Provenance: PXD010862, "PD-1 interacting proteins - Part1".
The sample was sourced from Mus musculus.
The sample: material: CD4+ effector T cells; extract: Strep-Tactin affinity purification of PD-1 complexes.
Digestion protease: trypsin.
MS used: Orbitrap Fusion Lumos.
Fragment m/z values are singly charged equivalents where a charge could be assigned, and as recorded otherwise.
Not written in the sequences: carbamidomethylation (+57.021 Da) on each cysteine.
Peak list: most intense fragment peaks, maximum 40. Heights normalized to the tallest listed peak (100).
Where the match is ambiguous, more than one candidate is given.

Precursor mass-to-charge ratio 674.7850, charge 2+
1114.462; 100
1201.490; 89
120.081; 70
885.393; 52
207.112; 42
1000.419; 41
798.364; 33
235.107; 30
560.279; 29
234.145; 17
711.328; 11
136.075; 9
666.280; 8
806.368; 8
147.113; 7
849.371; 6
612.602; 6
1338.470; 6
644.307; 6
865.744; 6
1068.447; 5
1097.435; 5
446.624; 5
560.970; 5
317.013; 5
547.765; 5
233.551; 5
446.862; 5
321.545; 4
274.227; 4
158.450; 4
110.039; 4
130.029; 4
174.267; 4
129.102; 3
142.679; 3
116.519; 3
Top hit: FSNS(fo)SSSNEFSK
Posterior probability: 0.90
Could also be: none
Mods: formylation on S4; Precursor error: -1.8 ppm; Cleavages seen: 8 of 11; Source protein: Filaggrin-2 (FLG2, Q5D862); Protein positions: 404-415; Organism: Homo sapiens; Stretches of unproven order: S7-F10
Annotated peaks:
120.081,Imm-F
129.102,y1-H2O
147.113,y1
207.112,a2
234.145,y2
235.107,b2
711.328,y6
798.364,y7
885.393,y8
1000.419,y9
1114.462,y10
1201.490,y11